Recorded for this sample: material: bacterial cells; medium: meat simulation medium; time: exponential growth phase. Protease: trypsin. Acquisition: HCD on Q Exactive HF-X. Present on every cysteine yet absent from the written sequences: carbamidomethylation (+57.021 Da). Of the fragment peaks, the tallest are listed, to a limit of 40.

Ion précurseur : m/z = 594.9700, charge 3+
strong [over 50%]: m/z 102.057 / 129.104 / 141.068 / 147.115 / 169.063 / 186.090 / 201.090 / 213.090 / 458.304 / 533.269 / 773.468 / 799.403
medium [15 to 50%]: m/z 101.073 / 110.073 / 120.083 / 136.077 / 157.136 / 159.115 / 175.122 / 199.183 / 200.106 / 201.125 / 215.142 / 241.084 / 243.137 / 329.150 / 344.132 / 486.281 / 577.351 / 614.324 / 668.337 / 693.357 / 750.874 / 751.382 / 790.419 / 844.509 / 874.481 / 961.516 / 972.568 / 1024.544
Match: ANPDMVGHSGMVEPTIK, 0.90
Modified residues: none
Chemical formula: C75H123N21O25S2
Calculated monoisotopic mass: 1781.8440 Da
Intensity explained: 45%
Stretches of unproven order: A1-N2, M5-H8, G10-E13, P14-I16
Fragment matches: b2 186.09 | y15++ 799.40 | y15+++ 533.27 | y4 458.30 | b2-NH3 169.06 | y1 147.12 | y1-H2O 129.10 | imm(E) 102.06 | y9 961.52 | y14++ iso1 751.38 | y13++ 693.36 | y14++ 750.87 | y8 874.48 | imm(H) 110.07 | int PDM 344.13